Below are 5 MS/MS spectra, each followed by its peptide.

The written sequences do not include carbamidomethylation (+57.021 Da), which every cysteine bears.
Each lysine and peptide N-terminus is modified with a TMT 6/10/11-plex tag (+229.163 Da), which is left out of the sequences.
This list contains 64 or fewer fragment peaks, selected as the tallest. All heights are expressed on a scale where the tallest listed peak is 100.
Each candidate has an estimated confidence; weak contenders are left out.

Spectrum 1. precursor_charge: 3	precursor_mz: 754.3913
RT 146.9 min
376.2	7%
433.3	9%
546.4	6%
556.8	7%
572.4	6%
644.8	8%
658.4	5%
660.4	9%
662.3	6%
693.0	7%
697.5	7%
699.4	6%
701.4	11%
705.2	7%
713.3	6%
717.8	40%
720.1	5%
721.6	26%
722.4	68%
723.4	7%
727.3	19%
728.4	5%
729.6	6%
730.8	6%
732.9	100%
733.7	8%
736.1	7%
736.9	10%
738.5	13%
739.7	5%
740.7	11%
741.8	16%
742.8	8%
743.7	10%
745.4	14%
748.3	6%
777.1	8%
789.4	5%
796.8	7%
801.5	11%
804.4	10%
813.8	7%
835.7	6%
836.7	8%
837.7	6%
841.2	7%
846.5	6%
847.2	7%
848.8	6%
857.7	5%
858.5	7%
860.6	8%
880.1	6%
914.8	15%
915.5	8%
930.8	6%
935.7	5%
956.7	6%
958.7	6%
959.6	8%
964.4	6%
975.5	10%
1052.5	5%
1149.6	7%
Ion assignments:
y(1) +K 376.2
y(2) +G 433.3
y(3) +L 546.4
y(4) +N 660.4
y(5) +E 789.4
y(6) +A 860.6
y(7) +D 975.5
y(8)^2 +H 556.8
b(8) 1149.6
b(10)^2 +HD 701.4
b(11)^2 +A 736.9
b(12)^2 +E 801.5
b(13)^2 +N 858.5
b(14)^2 +L 914.8
Possible peptides: {"CGIEM[Oxidation]LSLHDAENLGK": "99%"}
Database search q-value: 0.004 | Neutral mass: 2260.152 Da | Residues the ladder does not order: C1-L8

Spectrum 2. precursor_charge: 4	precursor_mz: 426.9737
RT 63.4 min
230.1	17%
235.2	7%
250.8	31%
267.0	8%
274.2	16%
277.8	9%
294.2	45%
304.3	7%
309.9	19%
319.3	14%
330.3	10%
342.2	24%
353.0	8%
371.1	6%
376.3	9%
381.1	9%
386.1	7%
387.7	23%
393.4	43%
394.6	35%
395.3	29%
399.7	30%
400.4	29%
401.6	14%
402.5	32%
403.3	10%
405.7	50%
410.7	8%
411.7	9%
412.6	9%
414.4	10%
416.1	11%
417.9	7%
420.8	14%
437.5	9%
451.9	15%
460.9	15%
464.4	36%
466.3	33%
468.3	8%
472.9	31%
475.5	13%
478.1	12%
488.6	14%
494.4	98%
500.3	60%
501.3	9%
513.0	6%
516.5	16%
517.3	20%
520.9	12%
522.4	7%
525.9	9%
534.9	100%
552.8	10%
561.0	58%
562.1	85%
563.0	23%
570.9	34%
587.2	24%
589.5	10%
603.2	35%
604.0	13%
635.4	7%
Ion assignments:
y(2) +VR 274.2
y(3) +E 403.3
y(4) +P 500.3
y(6)^2 +HH 387.7
b(6)^2 466.3
b(7)^2 +H 534.9
b(8)^2 +H 603.2
y(4) M+1 501.3
Possible peptides: {"FRPGDEHHPEVR": "99%"}
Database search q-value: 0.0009 | Neutral mass: 1703.866 Da | Residues the ladder does not order: F1-E6, V11-R12

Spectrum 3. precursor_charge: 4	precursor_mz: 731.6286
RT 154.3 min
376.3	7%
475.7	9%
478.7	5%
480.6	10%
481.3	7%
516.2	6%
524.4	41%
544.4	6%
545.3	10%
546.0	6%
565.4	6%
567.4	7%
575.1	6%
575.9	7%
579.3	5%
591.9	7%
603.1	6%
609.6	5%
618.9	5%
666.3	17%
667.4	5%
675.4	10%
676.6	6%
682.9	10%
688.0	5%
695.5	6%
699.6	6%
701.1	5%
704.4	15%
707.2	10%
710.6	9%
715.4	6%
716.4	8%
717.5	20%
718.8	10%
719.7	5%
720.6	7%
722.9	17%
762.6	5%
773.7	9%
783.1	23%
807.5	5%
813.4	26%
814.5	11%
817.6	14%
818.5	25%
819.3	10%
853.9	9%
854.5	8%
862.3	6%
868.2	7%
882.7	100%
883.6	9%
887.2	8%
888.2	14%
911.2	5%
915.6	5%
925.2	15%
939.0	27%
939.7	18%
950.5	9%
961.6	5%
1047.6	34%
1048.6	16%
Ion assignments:
y(5) 579.3
y(6) +S 666.3
y(7) +F 813.4
y(8) +H 950.5
y(9) +P 1047.6
y(9)^2 524.4
y(11)^2 +GL 609.6
b(2) +EK 716.4
b(7)^2 682.9
b(9)^2 +SL 783.1
b(10)^2 +A 818.5
b(11)^2 +A 853.9
b(12)^2 +G 882.7
b(13)^2 +L 939.0
a(3) 817.6
y(6) M+1 667.4
y(7) M+1 814.5
y(9) M+1 1048.6
Possible peptides: {"EKEQCCASLAAGLPHFSSGLFR": "99%"}
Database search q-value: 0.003 | Neutral mass: 2922.485 Da | Residues the ladder does not order: E1-K2, E3-A7, S8-L9, S18-R22

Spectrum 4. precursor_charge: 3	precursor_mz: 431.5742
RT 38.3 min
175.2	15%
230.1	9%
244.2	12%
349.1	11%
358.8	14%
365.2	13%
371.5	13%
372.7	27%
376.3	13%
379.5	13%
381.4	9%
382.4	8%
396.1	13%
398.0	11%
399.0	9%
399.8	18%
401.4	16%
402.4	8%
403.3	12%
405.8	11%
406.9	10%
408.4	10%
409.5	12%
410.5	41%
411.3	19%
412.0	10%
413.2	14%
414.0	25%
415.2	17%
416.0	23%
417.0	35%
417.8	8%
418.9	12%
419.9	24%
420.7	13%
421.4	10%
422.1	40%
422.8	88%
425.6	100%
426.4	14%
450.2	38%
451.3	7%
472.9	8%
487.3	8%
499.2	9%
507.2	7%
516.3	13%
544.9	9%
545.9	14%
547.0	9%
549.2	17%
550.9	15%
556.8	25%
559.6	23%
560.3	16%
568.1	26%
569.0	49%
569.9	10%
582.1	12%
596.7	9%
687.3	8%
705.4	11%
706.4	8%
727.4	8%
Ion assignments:
y(1) +R 175.2
y(3) +SS 349.1
y(4) +T 450.2
y(5) +V 549.2
b(2) +TR 487.3
b(4)^2 +QE 372.7
b(5)^2 +V 422.1
b(7)^2 +TS 516.3
b(7)-18^2 507.2
b(2)^2 or y(2)-18 244.2
b(6)^2 or y(8)-18^2 472.9
precursor-18^3 425.6
y(4) M+1 451.3
Possible peptides: {"TRQEVTSSR": "98%"}
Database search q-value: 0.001 | Neutral mass: 1291.701 Da | Residues the ladder does not order: T1-R2, Q3-E4

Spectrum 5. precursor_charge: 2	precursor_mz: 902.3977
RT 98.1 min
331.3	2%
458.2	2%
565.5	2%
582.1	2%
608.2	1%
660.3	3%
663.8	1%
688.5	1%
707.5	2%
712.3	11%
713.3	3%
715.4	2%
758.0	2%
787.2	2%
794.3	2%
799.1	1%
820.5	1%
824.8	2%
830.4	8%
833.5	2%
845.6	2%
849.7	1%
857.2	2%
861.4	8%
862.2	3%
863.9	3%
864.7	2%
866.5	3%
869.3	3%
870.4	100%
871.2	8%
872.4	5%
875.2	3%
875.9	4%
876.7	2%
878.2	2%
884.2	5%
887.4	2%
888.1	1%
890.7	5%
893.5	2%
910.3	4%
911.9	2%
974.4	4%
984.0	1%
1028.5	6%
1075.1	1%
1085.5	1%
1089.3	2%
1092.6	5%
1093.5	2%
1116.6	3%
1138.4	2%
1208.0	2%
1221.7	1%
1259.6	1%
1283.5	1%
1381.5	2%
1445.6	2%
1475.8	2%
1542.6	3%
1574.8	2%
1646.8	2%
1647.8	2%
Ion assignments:
y(6) 712.3
y(8) +M[Oxidation]D 974.4
b(2) +EV 458.2
b(4) +QE 715.4
b(5) +D 830.4
b(7) +M[Oxidation]D 1092.6
b(11) 1542.6
a(1) 331.3
y(6) M+1 713.3
b(7) M+1 1093.5
Possible peptides: {"EVQEDM[Oxidation]DFSSESR": "90%"}
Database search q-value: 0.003 | Neutral mass: 1802.781 Da | Residues the ladder does not order: E1-V2, Q3-E4, M6-D7, F8-E11, S12-R13

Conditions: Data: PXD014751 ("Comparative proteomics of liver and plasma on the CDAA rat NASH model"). Sample from Rattus norvegicus. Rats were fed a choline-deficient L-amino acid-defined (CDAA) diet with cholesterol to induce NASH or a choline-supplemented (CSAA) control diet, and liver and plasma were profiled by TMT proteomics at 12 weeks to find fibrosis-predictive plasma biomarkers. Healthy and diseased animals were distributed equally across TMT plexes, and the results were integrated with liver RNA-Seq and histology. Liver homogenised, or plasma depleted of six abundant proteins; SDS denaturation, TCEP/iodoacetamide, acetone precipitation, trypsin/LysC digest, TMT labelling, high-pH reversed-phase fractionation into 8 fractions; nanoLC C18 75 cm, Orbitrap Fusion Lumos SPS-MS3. Sample details: strain: Han Wistar (RjHan:WI); time: 12 weeks on diet; diet: CDAA and CSAA animals mixed in one TMT plex. Protein cleavage by trypsin. Acquisition: CID on Orbitrap Fusion Lumos. Fragment masses are of low resolution, good to about 0.5 m/z.